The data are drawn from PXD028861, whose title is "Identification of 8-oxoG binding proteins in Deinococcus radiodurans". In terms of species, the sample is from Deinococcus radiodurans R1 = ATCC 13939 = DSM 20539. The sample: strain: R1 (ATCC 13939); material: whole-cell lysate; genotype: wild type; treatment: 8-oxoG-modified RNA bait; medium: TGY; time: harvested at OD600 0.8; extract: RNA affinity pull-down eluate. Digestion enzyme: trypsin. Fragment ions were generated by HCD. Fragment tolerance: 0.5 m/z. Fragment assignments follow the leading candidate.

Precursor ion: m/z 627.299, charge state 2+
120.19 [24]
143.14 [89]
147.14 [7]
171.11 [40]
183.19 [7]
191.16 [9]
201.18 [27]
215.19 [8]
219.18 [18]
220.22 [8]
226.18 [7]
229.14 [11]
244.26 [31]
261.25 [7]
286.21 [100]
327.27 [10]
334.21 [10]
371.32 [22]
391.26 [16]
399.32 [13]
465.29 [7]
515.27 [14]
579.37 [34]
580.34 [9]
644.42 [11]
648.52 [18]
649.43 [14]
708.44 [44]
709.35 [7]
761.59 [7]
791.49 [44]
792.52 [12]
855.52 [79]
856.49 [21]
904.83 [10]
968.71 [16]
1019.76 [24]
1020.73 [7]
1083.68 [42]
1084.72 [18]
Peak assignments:
120.19 → Imm-F
143.14 → a2
147.14 → y1
171.11 → b2
226.18 → y2-H2O
244.26 → y2
286.21 → b3
371.32 → a4
391.26 → y3
399.32 → b4
579.37 → y5
580.34 → y5 iso1
708.44 → y6
709.35 → y6 iso1
855.52 → y7
856.49 → y7 iso1
968.71 → y8
1083.68 → y9
1084.72 → y9 iso1
Best hit: AVDIFEGMM[Oxidation]PK [fairly confident, 95%]; or AVDIFEGM[Oxidation]MPK [doubtful, 5%]
Localization is not certain.
Matched intensity: 69%
Bonds covered: 8 of 10
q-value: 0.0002
Protein match: DNA-directed RNA polymerase subunit beta (rpoB, Q9RVV9)
Neutral mass: 1252.583 Da
Stretches of unproven order: A1-V2, G7-M8